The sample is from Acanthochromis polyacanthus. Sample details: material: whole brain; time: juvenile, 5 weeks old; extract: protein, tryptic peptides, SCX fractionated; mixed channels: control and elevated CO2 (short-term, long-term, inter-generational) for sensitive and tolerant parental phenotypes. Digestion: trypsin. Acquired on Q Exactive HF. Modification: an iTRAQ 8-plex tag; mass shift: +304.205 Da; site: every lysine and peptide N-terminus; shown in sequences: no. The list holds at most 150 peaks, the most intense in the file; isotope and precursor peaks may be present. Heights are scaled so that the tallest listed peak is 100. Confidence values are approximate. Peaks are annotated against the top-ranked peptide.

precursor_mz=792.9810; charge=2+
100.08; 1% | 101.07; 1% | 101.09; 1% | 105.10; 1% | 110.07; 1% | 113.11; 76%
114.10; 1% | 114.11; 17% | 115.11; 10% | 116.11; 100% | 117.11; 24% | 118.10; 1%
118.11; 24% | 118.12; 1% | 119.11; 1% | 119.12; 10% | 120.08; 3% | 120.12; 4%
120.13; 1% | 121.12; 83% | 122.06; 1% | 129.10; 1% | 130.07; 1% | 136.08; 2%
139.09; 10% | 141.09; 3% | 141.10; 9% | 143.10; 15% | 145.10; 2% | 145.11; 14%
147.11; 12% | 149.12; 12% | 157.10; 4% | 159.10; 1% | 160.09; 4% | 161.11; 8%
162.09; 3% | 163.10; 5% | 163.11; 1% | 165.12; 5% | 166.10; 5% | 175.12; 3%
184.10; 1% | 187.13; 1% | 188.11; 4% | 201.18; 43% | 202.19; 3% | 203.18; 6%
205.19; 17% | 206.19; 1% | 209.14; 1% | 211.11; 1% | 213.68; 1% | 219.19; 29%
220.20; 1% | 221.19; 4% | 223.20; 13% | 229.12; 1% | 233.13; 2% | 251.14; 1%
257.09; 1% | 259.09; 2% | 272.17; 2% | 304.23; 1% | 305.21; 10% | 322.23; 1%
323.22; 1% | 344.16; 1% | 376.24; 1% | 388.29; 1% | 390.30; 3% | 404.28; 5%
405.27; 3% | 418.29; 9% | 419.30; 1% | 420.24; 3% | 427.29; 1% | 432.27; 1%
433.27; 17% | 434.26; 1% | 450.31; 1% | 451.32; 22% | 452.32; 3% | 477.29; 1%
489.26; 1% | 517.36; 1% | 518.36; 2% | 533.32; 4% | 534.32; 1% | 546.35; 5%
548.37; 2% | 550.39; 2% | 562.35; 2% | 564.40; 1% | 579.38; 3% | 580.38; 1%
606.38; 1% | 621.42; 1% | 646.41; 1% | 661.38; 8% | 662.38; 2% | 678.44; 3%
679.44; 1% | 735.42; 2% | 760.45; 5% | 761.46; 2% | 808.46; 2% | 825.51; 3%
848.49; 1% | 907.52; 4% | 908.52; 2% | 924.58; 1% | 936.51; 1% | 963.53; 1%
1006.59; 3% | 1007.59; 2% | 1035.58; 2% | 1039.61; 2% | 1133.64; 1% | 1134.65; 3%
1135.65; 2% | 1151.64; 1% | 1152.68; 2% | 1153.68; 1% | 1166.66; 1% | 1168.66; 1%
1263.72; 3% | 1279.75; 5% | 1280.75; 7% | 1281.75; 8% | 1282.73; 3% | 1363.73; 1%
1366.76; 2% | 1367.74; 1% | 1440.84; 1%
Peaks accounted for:
m/z 451.32: y1 +K
m/z 579.38: y2 +Q
m/z 678.44: y3 +V
m/z 825.51: y4 +F
m/z 924.58: y5 +V
m/z 1039.61: y6 +D
m/z 1152.68: y7 +I
m/z 433.27: b1 +Q
m/z 546.35: b2 +I
m/z 661.38: b3 +D
m/z 760.45: b4 +V
m/z 907.52: b5 +F
m/z 1006.59: b6 +V
m/z 1134.65: b7 +Q
m/z 562.35: y2-NH3
m/z 405.27: a1
m/z 518.36: a2
m/z 101.07: Imm-Q
m/z 305.21: whole tag
m/z 113.11: reporter ion
m/z 114.10: reporter ion
m/z 114.11: reporter ion
m/z 115.11: reporter ion
m/z 116.11: reporter ion
m/z 117.11: reporter ion
m/z 118.10: reporter ion
m/z 118.11: reporter ion
m/z 118.12: reporter ion
m/z 119.11: reporter ion
m/z 119.12: reporter ion
m/z 120.12: reporter ion
m/z 121.12: reporter ion
m/z 452.32: y1+i
m/z 580.38: y2+i
m/z 908.52: b5+i
m/z 1007.59: b6+i
m/z 1135.65: b7+i
m/z 1153.68: y7+i
Proposed peptide: QIDVFVQK, 0.99
Modified residues: only the fixed ones | Formula: C59[13C]14H121N17[15N]2O19 | Monoisotopic mass: 1583.9497 Da | Error: -1.4 ppm | Matched intensity: 57% | Bond coverage: 7 of 7 | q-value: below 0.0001 | Neutral mass: 1583.947 Da
Apparently also in the isolation window: LTSEIDAVK, charge 2, m/z 792.47; its peaks: y2 550.39, b3 606.38, b4 735.42, b6 963.53, b8 1133.64